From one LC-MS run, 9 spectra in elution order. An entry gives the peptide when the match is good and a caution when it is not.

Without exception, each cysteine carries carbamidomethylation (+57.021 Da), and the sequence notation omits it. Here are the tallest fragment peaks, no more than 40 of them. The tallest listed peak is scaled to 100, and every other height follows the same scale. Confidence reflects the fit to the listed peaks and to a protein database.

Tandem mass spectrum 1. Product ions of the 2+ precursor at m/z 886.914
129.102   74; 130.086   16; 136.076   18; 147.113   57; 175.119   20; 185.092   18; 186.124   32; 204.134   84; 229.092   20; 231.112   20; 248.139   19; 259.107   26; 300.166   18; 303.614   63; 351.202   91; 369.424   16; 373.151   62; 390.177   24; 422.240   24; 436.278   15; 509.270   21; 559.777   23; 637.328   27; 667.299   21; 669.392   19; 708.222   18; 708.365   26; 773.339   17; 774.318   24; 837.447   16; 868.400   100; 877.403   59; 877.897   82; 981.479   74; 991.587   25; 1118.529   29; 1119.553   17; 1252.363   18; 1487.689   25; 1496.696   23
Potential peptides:
  QFNYTHICAGASAFGK via the M+1 peak (prob. 90%)
Modified residues: only the fixed ones; From protein: Electron transfer flavoprotein subunit alpha, mitochondrial (ETFA, P13804); Order taken from the database: Q1-F2, Y4-T5, G10-A11
Assigned peaks: 129.102: y1-H2O, 130.086: y1-NH3, 136.076: imm(Y), 147.113: y1, 186.124: y2-H2O, 204.134: y2, 248.139: a2, 259.107: b2-NH3, 351.202: y3, 373.151: b3-NH3, 390.177: b3, 422.240: y4, 509.270: y5, 559.777: y11 2+, 637.328: y7, 708.365: y8, 773.339: b6-H2O, 774.318: b6-NH3, 868.400: y9, 877.403: prec-H2O 2+, 877.897: prec-NH3 2+, 981.479: y10, 1118.529: y11, 1496.696: y14

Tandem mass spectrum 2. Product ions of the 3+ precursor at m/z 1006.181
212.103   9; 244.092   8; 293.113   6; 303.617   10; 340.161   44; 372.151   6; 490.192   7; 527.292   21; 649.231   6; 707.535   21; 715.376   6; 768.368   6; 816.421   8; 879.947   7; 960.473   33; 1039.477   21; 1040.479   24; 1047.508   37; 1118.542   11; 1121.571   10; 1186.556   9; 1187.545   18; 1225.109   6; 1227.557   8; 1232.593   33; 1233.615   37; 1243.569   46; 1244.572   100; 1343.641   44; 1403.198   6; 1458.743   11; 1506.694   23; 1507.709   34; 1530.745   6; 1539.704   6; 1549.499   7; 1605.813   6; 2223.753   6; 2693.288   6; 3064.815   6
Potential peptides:
  PIPNQPPTAAHTANFLLNASGSTSTPAPSR via the M+1 peak (prob. 90%)
Modified residues: none; From protein: ATP-citrate synthase (ACLY, P53396); Order taken from the database: P1-I2, P3-Q5, P6-N14, G21-S22, S24-T25, P26-R30
Assigned peaks: 340.161: int(PNQ), 527.292: y5, 715.376: y7, 816.421: y8, 960.473: y10, 1047.508: y11, 1118.542: y12, 1225.109: y25-NH3 2+, 1232.593: y13, 1233.615: y25 2+, 1403.198: y28 2+, 1458.743: y15, 1605.813: y16

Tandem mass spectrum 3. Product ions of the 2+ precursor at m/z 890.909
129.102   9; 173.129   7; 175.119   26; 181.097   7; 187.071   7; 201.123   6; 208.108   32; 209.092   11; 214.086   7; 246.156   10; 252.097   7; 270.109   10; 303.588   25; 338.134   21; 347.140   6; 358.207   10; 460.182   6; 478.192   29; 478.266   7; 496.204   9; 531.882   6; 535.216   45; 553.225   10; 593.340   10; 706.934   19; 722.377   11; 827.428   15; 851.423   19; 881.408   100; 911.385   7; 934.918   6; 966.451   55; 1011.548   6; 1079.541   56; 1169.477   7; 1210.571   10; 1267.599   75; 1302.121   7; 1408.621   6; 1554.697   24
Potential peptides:
  QPEGTGMIDEEFTVAR via the M+1 peak (prob. 85%)
Modified residues: none; From protein: Kinesin-1 heavy chain (KIF5B, P33176); Order taken from the database: Q1-P2, E3-T5, F12-V14
Assigned peaks: 173.129: int(TV-CO), 175.119: y1, 187.071: int(EG), 201.123: int(TV), 208.108: b2-H2O, 209.092: b2-NH3, 246.156: y2, 338.134: b3-NH3, 347.140: int(GTGM), 496.204: b5-NH3, 553.225: b6-NH3, 593.340: y5, 722.377: y6, 851.423: y7, 881.408: prec-H2O 2+, 911.385: b9-H2O, 966.451: y8, 1079.541: y9, 1169.477: b11-H2O, 1210.571: y10, 1267.599: y11, 1408.621: y13-NH3, 1554.697: y14

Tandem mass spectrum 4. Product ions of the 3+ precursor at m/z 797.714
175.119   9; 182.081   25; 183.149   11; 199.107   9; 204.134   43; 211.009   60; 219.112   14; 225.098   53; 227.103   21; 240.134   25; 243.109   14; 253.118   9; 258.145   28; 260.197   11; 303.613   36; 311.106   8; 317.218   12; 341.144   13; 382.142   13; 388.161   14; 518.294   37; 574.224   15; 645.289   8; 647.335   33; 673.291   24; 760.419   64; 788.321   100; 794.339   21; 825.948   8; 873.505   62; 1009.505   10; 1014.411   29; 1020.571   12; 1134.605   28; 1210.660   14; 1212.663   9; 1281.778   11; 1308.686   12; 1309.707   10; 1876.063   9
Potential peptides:
  SHYADVDPENQNFLLESNLGK via the M+1 peak (prob. 90%)
Modified residues: none; From protein: Sodium-coupled neutral amino acid symporter 2 (SLC38A2, Q96QD8); Order taken from the database: S1-H2, A4-D5, P8-E9, N10-Q11, S17-N18, G20-K21
Assigned peaks: 199.107: int(PE-CO), 204.134: y2, 225.098: b2, 227.103: int(PE), 243.109: int(NQ), 317.218: y3, 341.144: int(PEN), 388.161: b3, 518.294: y5, 574.224: b5, 647.335: y6, 673.291: b6, 760.419: y7, 788.321: b7, 873.505: y8, 1014.411: b9, 1020.571: y9, 1134.605: y10

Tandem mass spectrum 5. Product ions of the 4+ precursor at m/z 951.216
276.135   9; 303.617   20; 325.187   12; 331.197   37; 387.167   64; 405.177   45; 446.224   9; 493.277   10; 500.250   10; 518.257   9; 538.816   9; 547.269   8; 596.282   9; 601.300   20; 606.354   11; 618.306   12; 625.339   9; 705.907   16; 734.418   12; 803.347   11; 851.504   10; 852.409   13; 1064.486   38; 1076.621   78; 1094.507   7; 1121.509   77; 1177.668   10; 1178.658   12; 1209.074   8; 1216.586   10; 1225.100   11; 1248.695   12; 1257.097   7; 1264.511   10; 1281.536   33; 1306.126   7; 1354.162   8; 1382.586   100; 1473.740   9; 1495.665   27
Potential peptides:
  IEPSTVVPAQTPWDKPREFQITCGPDSFATDPSK (prob. 90%)
Modified residues: only the fixed ones; From protein: Presequence protease, mitochondrial (PITRM1, Q5JRX3); Order taken from the database: I1-Q20, P25-D26, S27-F28, P32-K34
Assigned peaks: 276.135: int(FQ), 331.197: y3, 387.167: int(EFQ-H2O), 405.177: int(EFQ), 446.224: y4, 518.257: int(EFQI), 547.269: y5, 618.306: y6, 852.409: y8, 1064.486: y10, 1121.509: y11, 1264.511: y12-NH3, 1281.536: y12, 1382.586: y13, 1495.665: y14

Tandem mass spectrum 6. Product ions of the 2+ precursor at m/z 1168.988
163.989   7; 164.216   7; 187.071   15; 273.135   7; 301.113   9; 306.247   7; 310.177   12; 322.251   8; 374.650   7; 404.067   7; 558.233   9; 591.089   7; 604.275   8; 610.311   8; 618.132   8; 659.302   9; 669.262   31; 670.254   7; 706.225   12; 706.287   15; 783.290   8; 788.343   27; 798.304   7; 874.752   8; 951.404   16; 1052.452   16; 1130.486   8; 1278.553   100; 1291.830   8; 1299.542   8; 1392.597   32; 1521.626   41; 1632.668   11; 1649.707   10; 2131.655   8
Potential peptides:
  EAGENWQENPETYEDSFYK via the M+1 peak (prob. 90%)
Modified residues: none; From protein: Voltage-dependent calcium channel subunit alpha-2/delta-1 (CACNA2D1, P54289); Order taken from the database: E1-W6, P10-E11, D15-F17, Y18-K19
Assigned peaks: 187.071: int(GE), 301.113: int(GEN), 310.177: y2, 558.233: int(ENWQ), 659.302: y5, 669.262: b6-H2O, 670.254: b6-NH3, 788.343: y6, 798.304: b7-NH3, 951.404: y7, 1052.452: y8, 1278.553: y10, 1392.597: y11, 1521.626: y12, 1632.668: y13-NH3, 1649.707: y13

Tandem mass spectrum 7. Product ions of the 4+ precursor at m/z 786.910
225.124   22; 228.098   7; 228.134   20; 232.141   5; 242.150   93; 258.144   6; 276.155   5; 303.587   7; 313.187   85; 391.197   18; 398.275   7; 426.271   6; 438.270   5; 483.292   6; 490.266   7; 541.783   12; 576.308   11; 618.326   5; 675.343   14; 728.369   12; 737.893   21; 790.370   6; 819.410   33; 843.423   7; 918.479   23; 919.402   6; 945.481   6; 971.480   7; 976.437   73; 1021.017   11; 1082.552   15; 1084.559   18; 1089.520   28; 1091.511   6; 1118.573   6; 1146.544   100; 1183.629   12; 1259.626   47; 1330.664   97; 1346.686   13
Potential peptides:
  RFKRSAQFFNYKIQALGLGEDWNVEK (prob. 90%)
Modified residues: none; From protein: Procollagen-lysine,2-oxoglutarate 5-dioxygenase 1 (PLOD1, Q02809); Order taken from the database: R1-Q14, G19-E20, W22-V24, E25-K26
Assigned peaks: 228.134: int(GLG), 242.150: int(IQ), 258.144: y2-H2O, 276.155: y2, 313.187: int(IQA), 426.271: int(IQAL), 576.308: b9-NH3 2+, 675.343: y5, 790.370: y6, 976.437: y8, 1089.520: y9, 1146.544: y10, 1259.626: y11, 1330.664: y12

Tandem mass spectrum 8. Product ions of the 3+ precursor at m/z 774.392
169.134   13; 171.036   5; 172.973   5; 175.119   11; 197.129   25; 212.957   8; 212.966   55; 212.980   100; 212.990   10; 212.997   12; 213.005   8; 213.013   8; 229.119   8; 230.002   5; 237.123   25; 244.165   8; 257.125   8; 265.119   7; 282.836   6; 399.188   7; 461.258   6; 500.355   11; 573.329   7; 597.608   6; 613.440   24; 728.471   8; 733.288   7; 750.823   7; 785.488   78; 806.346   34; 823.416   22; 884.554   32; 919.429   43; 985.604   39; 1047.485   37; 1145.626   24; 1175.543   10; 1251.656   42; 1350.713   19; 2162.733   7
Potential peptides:
  TYFAHDALQQCTVGDIVLLR via the M+1 peak (prob. 80%)
  TYFAHDALQQ[Deamidated]CTVGDIVLLR (prob. 10%)
From protein: Small ribosomal subunit protein uS17m (MRPS17, Q9Y2R5)
Assigned peaks, taking the likeliest candidate: 175.119: y1, 229.119: int(DI), 237.123: a2, 257.125: int(QQ), 265.119: b2, 500.355: y4, 613.440: y5, 728.471: y6, 785.488: y7, 806.346: b7, 884.554: y8, 919.429: b8, 985.604: y9, 1047.485: b9, 1145.626: y10, 1175.543: b10

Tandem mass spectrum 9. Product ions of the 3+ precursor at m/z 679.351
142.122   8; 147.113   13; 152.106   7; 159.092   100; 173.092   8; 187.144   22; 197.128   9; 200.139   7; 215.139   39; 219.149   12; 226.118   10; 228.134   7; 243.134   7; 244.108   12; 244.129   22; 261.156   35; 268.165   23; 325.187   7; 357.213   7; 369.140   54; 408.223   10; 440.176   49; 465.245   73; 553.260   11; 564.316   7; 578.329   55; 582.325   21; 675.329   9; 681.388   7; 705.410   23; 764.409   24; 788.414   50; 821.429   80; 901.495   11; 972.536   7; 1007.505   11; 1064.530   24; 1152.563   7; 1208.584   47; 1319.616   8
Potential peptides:
  LTAASVGVQGSGWGWLGFNK via the M+1 peak (prob. 90%)
Modified residues: none; From protein: Superoxide dismutase [Mn], mitochondrial (SOD2, P04179); Order taken from the database: L1-T2, S5-Q9, G10-S11
Assigned peaks: 147.113: y1, 159.092: imm(W), 173.092: int(TA), 187.144: a2, 197.128: b2-H2O, 200.139: int(VQ-CO), 215.139: b2, 228.134: int(VQ), 244.108: int(GW), 244.129: y2-NH3, 261.156: y2, 268.165: b3-H2O, 357.213: b4, 408.223: y3, 465.245: y4, 578.329: y5, 582.325: b7-H2O, 681.388: b8-H2O, 764.409: y6, 821.429: y7, 1007.505: y8, 1064.530: y9, 1208.584: y11, 1319.616: y12-NH3

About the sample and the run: The specimen is from Homo sapiens. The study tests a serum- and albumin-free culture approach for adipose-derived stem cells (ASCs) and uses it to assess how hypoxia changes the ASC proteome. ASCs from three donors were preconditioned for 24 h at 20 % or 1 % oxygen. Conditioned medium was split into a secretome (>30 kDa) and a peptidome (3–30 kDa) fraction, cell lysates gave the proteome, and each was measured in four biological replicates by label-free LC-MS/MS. Conditions of this sample: strain: primary adipose-derived stem cells; medium: StemPro E8 serum- and albumin-free medium; time: 24 h preconditioning; method: nanoUPLC C18 reversed phase, Q Exactive Plus, positive mode, label-free. The protease here was trypsin. Spectra were acquired by HCD fragmentation.